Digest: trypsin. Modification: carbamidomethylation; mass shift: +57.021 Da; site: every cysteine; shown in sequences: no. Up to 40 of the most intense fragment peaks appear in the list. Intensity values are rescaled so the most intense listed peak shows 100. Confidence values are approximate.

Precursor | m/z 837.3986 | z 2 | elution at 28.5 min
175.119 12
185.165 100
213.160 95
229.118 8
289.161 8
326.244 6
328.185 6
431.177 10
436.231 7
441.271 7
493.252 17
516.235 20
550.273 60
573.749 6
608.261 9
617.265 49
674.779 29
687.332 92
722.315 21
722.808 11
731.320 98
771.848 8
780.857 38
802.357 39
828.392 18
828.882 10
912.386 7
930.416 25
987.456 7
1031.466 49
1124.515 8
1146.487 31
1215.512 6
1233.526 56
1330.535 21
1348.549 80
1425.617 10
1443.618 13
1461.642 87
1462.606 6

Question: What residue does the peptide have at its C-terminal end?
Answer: R = arginine.

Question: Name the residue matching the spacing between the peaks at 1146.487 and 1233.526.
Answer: Gap 87.039: serine (S), residue mass 87.032.

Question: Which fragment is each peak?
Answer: 175.119 y1, 289.161 y2, 436.231 y3, 493.252 y4, 550.273 y5, 687.332 y6, 802.357 y7, 930.416 y8, 1031.466 y9, 516.235 y9++, 1146.487 y10, 573.749 y10++, 1233.526 y11, 617.265 y11++, 1348.549 y12, 674.779 y12++, 1461.642 y13, 731.320 y13++, 780.857 y14++, 213.160 b2, 326.244 b3, 441.271 b4, 987.456 b9, 1124.515 b10, 1215.512 y11-H2O, 608.261 y11-H2O++, 1330.535 y12-H2O, 1443.618 y13-H2O, 722.315 y13-H2O++, 722.808 y13-NH3++, 771.848 y14-H2O++, 185.165 a2, 828.392 p-H2O++, 828.882 p-NH3++, 229.118 int LD, 328.185 int VLD, 431.177 int LDSD

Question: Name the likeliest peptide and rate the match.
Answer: IVLDSDTQDHGGFNR [99%]

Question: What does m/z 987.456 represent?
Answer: m/z 987.456 = b9; the first 9 residues (IVLDSDTQD), charge 1+.

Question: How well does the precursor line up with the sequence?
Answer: The calculated m/z comes out at 837.3975, for an error of +1.3 ppm.

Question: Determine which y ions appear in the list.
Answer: y1, y2, y3, y4, y5, y6, y7, y8, y9, y10, y11, y12, y13 and y14.